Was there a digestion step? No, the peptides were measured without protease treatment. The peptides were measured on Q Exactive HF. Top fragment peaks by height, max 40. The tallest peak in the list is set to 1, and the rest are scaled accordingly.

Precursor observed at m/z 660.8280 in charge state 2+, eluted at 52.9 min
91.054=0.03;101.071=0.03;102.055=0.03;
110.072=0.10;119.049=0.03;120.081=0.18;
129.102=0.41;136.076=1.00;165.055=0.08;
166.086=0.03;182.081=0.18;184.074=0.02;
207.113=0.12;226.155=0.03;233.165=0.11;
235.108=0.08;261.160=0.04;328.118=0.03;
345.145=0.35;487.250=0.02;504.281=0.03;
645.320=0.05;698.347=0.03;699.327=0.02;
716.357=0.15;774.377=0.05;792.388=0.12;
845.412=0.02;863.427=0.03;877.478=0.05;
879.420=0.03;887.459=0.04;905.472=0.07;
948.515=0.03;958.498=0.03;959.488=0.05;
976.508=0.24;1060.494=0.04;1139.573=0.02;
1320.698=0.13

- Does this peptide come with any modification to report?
  No, none to report.

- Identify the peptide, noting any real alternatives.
  FIKDSNSLAYY
Estimated confidence: 0.99

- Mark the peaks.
  182.08 [y(1)], 345.15 [y(2)], 1060.49 [y(9)], 261.16 [b(2)], 504.28 [b(4)], 792.39 [b(7)], 905.47 [b(8)], 976.51 [b(9)], 1139.57 [b(10)], 487.25 [b(4)-NH3], 774.38 [b(7)-H2O], 887.46 [b(8)-H2O], 958.50 [b(9)-H2O], 959.49 [b(9)-NH3], 233.17 [a(2)], 877.48 [a(8)], 948.52 [a(9)], 207.11 [AY-CO internal], 235.11 [AY internal], 120.08 [F immonium], 136.08 [Y immonium]

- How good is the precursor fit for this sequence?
  Expected m/z 660.8272; deviation +1.3 ppm.

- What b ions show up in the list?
  b2, b4, b7, b8, b9 and b10.

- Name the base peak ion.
  It is Y immonium at m/z 136.076: the immonium ion of tyrosine.